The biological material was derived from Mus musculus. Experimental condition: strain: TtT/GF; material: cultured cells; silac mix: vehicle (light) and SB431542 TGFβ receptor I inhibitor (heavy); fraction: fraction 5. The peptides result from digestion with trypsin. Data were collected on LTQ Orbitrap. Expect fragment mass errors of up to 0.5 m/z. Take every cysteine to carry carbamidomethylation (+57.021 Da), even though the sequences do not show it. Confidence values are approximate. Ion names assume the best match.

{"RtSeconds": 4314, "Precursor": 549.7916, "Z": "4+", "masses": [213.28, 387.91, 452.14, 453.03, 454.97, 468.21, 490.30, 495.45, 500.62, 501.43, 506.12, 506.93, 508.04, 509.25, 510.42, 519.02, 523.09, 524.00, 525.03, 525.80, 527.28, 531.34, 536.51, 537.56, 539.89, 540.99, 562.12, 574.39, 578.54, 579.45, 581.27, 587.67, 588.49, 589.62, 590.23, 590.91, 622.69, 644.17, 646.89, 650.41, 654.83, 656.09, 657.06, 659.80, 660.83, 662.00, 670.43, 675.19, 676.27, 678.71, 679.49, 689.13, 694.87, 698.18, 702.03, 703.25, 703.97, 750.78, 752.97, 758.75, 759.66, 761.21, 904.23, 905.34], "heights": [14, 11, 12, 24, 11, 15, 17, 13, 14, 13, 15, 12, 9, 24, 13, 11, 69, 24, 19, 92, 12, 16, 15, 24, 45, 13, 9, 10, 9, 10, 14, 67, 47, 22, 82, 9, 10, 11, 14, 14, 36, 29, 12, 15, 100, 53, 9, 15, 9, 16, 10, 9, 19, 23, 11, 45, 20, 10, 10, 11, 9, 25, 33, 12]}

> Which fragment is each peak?
213.28 b(2)+ | 525.80 y(10)++ | 590.23 y(11)++ | 646.89 y(12)++ | 703.97 y(13)++ | 904.23 b(17)++ or b(8)+

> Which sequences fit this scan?
#1 IVFDSIDNLEAAPHDIGHVK[Label:13C(6)] (99%)